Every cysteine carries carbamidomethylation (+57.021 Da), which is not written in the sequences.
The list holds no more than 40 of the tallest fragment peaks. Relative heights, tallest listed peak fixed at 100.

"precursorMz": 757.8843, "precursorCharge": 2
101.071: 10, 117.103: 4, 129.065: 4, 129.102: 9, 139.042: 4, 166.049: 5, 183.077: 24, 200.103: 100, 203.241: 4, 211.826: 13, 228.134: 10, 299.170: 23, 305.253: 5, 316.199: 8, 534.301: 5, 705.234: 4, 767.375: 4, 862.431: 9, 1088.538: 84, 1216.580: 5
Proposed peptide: AQVQPEGAAEVRPY
Chance of being right: 90%
Mods: none | Monoisotopic mass: 1513.7525 Da | Error: +1.0 ppm | Explained intensity: 82% | Cleavages seen: 5 of 13 | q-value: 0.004 | Protein match: Hsp20/alpha crystallin family protein (ibpA1, Q0KBR3) | Location: 82-95 | Observed mass: 1513.754 Da | Stretches of unproven order: A1-Q2, P5-E6, G7-E10, V11-Y14
Peak labels: immonium Q 101.071, internal GA 129.065, b_2-NH3 183.077, b_2 200.103, internal QV 228.134, b_3 299.170, y_4 534.301, y_8 862.431, y_10 1088.538, y_11 1216.580

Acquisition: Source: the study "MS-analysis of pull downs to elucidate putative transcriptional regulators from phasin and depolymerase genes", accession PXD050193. Sample from Cupriavidus necator H16. Cleavage enzyme: trypsin. Which instrument? Q Exactive HF. Fragment m/z values are singly charged equivalents where a charge could be assigned, and as recorded otherwise.